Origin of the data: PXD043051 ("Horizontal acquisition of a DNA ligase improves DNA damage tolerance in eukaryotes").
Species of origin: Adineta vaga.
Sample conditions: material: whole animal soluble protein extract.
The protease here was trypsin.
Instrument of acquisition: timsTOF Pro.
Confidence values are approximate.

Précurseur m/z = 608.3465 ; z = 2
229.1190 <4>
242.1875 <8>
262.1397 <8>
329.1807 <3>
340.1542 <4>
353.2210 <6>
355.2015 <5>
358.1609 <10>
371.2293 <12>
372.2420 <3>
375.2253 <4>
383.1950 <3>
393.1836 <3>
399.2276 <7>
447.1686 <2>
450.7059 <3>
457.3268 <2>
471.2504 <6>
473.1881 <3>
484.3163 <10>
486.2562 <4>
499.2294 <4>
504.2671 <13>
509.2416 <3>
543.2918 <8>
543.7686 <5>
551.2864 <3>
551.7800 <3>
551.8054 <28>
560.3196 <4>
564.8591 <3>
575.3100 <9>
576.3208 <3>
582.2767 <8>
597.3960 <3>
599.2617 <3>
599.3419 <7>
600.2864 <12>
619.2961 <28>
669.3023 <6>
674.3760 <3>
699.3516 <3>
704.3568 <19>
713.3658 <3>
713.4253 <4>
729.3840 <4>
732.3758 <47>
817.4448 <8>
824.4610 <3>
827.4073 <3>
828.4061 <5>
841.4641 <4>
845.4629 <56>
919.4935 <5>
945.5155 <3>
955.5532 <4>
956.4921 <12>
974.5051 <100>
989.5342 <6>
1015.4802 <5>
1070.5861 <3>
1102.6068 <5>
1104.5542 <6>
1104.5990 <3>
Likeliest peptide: LKEILDELDK - 0.99
Formula: C54H94N12O19; Theoretical neutral mass: 1214.6758 Da; Measured neutral mass: 1214.678 Da; Order taken from the database: D9-K10
Assignments: b(2)+ (242.1875), y(2)+ (262.1397), b(3)-H2O+ (353.2210), internal LDE (358.1609), b(3)+ (371.2293), y(3)+ (375.2253), internal DELD (473.1881), b(4)+ (484.3163), y(4)-H2O+ (486.2562), y(4)+ (504.2671), y(9)-NH3++ (543.2918), y(9)++ (551.8054), b(5)+ (597.3960), precursor-H2O++ (599.3419), y(5)+ (619.2961), y(6)+ (732.3758), b(7)+ (841.4641), y(7)+ (845.4629), y(8)-H2O+ (956.4921), y(8)+ (974.5051), y(9)+ (1102.6068)
Likely interfering peptide: IDATIEESLAR (2+, m/z 609.32): b(2)+ (229.1190), y(6)+ (704.3568), y(7)+ (817.4448), y(9)+ (989.5342), y(10)+ (1104.5542)